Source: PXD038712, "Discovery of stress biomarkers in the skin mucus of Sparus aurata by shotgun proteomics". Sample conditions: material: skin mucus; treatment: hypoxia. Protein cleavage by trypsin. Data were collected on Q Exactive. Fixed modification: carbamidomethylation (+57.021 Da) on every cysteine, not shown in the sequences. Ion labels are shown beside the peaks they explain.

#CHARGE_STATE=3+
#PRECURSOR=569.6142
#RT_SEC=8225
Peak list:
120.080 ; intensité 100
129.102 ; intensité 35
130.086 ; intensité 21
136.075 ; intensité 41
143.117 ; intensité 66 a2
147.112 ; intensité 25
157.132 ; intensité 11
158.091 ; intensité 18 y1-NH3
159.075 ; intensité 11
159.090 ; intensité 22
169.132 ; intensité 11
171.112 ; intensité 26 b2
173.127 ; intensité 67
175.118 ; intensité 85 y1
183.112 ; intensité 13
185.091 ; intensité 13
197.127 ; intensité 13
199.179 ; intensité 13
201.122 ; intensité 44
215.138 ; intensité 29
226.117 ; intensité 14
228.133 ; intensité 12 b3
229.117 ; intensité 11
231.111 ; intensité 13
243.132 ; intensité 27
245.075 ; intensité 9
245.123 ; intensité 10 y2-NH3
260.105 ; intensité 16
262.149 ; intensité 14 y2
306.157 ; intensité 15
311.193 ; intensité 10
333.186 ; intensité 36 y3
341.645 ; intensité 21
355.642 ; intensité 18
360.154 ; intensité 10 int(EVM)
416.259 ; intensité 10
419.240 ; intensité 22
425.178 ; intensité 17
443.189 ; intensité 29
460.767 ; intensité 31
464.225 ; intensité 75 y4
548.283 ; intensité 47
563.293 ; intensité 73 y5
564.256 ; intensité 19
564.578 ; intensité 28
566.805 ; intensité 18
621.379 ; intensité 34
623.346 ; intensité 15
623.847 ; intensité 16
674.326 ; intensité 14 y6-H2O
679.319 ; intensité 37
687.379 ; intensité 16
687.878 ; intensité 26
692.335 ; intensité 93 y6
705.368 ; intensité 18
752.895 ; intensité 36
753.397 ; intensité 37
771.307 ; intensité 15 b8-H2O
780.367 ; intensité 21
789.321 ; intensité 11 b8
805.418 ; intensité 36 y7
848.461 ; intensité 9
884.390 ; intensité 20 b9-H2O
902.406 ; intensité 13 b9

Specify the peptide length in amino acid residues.
Number of residues: 16.

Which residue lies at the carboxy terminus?
Arginine (R)

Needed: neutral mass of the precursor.
1705.821 Da, calculated as (m/z − 1.00728) × 3.

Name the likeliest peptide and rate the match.
1. GLGTDEDTLIEVMASR	0.99

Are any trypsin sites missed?
None.

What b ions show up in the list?
b2, b3, b8 and b9.

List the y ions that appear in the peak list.
y1, y2, y3, y4, y5, y6 and y7.